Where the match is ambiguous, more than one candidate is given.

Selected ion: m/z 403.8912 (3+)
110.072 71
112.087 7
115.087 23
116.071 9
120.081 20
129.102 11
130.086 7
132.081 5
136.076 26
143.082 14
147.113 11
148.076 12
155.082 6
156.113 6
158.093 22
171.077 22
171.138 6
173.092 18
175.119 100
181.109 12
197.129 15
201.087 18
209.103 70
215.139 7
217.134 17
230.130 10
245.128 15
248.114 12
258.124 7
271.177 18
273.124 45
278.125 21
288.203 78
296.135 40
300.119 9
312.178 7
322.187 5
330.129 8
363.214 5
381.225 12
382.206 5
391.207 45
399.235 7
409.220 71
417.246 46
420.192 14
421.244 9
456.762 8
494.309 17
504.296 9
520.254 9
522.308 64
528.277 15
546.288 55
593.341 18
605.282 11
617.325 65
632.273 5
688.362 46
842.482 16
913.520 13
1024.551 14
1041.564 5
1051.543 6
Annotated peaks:
y1 +R	175.119
y2 +L	288.203
y3 +E	417.246
y4 +E	546.288
y5 +A	617.325
y6 +A	688.362
b2 +HA	209.103
b3 +S	296.135
b4 +L	409.220
b5 +L	522.308
b6 +A	593.341
y1-17	158.093
y2-17	271.177
y3-18	399.235
y4-18	528.277
b3-18	278.125
b4-18	391.207
b5-18	504.296
a2	181.109
a4	381.225
a5	494.309
AA-28 internal	115.087
AA internal	143.082
AE-28 internal	173.092
AE internal	201.087
AEE internal	330.129
Imm-H	110.072
Imm-R-17	112.087
Candidate: HASLLAAEELR
Confidence: 99%
Mods: none
Molecular formula: C52H88N16O17
Theoretical neutral mass: 1208.6513 Da
Explained intensity: 71%
Bonds covered: 9 of 10
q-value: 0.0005
Order taken from the database: H1-A2

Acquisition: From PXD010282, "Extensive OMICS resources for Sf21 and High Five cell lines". The study covers Spodoptera frugiperda and Trichoplusia ni. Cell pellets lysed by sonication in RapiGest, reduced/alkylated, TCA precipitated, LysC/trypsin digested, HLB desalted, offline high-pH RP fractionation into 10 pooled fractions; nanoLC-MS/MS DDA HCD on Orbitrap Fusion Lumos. Sample details: strain: Sf21; material: cells; extract: tryptic peptides, high pH reversed-phase prefractionated; method: MaxQuant Andromeda peak list, HCD FTMS. The proteins had been digested by trypsin. Processing: isotope clusters collapsed and converted to charge 1; other peaks left as measured.